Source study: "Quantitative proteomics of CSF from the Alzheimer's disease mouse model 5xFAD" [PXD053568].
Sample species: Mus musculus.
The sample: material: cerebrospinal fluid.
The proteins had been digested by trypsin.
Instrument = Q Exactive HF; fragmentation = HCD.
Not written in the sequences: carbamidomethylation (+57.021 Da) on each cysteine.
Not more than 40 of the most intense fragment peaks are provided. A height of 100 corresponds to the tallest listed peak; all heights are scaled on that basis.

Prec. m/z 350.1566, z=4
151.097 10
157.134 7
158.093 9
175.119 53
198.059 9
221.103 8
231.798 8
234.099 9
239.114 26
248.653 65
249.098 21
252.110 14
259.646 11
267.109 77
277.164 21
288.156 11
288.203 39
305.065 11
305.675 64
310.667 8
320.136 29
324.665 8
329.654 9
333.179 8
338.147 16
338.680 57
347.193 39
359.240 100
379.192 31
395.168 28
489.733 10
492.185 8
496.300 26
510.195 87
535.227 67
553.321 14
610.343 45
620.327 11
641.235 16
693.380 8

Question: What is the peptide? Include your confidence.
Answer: HEAGDMM(ox)GGHAIR
Probability: 0.98

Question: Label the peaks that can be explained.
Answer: 158.093 y1-NH3+; 175.119 y1+; 239.114 a2+; 248.653 y4++; 249.098 b2-H2O+; 252.110 GGH internal; 267.109 b2+; 277.164 y5++; 288.203 y2+; 305.675 y6++; 320.136 b3-H2O+; 338.147 b3+; 347.193 y7-CH4SO++; 359.240 y3+; 379.192 y7++; 395.168 b4+; 492.185 b5-H2O+; 496.300 y4+; 510.195 b5+; 553.321 y5+; 610.343 y6+; 641.235 b6+; 693.380 y7-CH4SO+

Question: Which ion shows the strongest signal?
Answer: The peak at m/z 359.240 is the ion y3+, which here means the last 3 residues (AIR), charge 1+.

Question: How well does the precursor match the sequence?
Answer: Against the calculated m/z of 350.1567, the error is -0.2 ppm.

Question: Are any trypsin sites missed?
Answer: None were missed.

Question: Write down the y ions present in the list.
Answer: y1, y2, y3, y4, y5, y6 and y7.